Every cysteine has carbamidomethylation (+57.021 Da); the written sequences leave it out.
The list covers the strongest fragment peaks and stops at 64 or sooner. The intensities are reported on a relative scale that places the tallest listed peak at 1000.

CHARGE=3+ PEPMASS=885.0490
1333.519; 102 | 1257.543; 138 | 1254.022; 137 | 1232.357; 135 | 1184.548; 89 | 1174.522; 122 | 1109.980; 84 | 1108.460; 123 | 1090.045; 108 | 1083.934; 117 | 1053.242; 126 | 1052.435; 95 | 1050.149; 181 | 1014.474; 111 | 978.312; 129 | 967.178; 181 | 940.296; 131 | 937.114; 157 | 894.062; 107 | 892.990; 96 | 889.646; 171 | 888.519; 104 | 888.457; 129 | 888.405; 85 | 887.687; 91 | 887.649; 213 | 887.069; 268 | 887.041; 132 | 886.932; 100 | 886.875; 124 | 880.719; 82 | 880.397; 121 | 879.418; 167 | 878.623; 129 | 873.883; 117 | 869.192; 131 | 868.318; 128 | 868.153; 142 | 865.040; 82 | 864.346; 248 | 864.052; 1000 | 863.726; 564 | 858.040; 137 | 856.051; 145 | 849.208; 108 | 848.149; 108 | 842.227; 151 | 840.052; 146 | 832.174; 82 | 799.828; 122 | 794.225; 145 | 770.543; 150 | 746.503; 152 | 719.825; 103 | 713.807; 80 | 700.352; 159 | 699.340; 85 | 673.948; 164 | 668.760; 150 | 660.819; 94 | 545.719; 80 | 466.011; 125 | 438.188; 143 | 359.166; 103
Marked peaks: 359.17 b3, 545.72 b9²⁺, 660.82 y11²⁺, 799.83 b13²⁺, 864.35 b14²⁺, 1083.93 y18²⁺, 1108.46 b18²⁺, 1254.02 b21²⁺, 1333.52 b11
Ranking:
* RSDKGEEQCQDHQELDFISGM(+15.99)K (60%)
Neutral mass: 2652.125 Da

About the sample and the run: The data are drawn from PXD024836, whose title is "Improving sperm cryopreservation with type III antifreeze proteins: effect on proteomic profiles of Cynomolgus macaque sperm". Experimental condition: organism: Macaca fascicularis; material: sperm. Enzyme used for proteolysis: trypsin. Data were collected on timsTOF Pro.